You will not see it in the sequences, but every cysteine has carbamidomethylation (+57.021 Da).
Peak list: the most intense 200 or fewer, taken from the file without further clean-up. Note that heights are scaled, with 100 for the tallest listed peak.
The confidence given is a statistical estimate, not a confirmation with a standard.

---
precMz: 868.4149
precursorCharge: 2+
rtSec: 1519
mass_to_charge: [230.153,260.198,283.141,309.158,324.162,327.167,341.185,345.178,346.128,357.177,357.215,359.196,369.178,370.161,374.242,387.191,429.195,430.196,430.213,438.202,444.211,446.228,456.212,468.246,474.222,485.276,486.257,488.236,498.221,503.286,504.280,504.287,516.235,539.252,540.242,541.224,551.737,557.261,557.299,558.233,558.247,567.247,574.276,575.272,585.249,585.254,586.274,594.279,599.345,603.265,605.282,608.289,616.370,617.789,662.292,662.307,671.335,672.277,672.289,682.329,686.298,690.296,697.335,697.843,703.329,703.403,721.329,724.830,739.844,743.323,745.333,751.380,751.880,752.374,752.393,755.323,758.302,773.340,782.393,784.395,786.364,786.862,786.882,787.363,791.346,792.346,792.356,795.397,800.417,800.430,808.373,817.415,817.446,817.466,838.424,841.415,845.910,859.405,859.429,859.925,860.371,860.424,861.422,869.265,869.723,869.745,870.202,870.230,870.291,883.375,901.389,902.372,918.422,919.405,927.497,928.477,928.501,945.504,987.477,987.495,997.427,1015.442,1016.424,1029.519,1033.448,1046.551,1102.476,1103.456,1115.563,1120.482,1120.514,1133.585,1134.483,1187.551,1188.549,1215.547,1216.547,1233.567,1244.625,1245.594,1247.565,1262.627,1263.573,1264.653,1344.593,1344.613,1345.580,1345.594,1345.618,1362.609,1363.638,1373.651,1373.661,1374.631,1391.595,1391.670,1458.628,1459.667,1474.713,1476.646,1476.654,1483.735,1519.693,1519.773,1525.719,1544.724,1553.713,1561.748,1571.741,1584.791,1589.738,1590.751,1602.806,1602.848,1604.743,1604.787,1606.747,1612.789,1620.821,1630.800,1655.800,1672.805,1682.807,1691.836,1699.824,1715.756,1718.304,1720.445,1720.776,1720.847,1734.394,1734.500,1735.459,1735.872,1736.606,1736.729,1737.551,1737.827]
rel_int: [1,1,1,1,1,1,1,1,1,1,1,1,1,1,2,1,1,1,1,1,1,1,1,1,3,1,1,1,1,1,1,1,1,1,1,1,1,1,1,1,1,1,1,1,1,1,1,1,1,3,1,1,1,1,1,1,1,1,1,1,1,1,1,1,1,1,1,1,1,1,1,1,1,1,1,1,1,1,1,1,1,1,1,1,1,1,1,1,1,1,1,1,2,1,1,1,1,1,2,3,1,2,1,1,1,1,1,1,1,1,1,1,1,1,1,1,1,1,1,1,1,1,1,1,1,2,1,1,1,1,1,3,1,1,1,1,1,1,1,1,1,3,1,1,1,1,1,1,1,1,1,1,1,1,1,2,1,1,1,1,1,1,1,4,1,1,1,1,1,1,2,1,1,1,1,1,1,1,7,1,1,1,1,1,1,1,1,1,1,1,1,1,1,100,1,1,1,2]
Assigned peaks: 260.198 y2 +IK, 374.242 y3 +N, 503.286 y4 +E, 616.370 y5 +L, 703.403 y6 +S, 817.446 y7 +N, 945.504 y8 +Q, 1046.551 y9 +T, 1133.585 y10 +S, 1262.627 y11 +E, 1391.670 y12 +E, 1519.773 y13 +K, 1620.821 y14 +T, 345.178 b3 +DTK, 474.222 b4 +E, 603.265 b5 +E, 690.296 b6 +S, 791.346 b7 +T, 919.405 b8 +Q, 1033.448 b9 +N, 1120.482 b10 +S, 1233.567 b11 +L, 1362.609 b12 +E, 1476.654 b13 +N, 1589.738 b14 +I, 357.215 y3-NH3, 485.276 y4-H2O, 486.257 y4-NH3, 599.345 y5-NH3, 800.417 y7-NH3, 927.497 y8-H2O, 928.477 y8-NH3, 1029.519 y9-NH3, 1244.625 y11-H2O, 1245.594 y11-NH3, 1373.661 y12-H2O, 751.380 y13-H2O 2+, 751.880 y13-NH3 2+, 1602.806 y14-H2O, 327.167 b3-H2O, 456.212 b4-H2O, 585.254 b5-H2O, 672.289 b6-H2O, 773.340 b7-H2O, 901.389 b8-H2O, 902.372 b8-NH3, 1015.442 b9-H2O, 1016.424 b9-NH3, 1102.476 b10-H2O, 1103.456 b10-NH3, 551.737 b10-H2O 2+, 1215.547 b11-H2O, 1344.593 b12-H2O, 1345.580 b12-NH3, 786.364 b14-H2O 2+, 446.228 a4, 575.272 a5, 662.307 a6, 1561.748 a14, 341.185 internal-TKE-H2O, 346.128 internal-EES, 357.177 internal-LEN, 359.196 internal-TKE, 369.178 internal-KEE-H2O, 387.191 internal-KEE, 444.211 internal-NSLE, 488.236 internal-TKEE, 504.287 y4 iso1, 786.862 b14-H2O 2+ iso1, 792.346 b7 iso1, 792.356 b7 iso1, 928.501 y8-H2O iso1, 1216.547 b11-H2O iso1, 1590.751 b14 iso1
Assignment: DTKEESTQNSLENIK (0.99)
PTMs: none
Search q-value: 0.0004
Protein's organism: Chryseobacterium nematophagum
Precursor neutral mass: 1734.815 Da
Specificity: one end was not made by the enzyme
Stretches of unproven order: none

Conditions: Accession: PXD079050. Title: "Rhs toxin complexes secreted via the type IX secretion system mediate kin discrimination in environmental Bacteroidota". The origin of the sample is Chryseobacterium nematophagum. Conditions of this sample: material: culture supernatant (secreted proteins); genotype: wild type; time: overnight culture; extract: TCA precipitation. Protease: trypsin. The peptides were measured on timsTOF HT.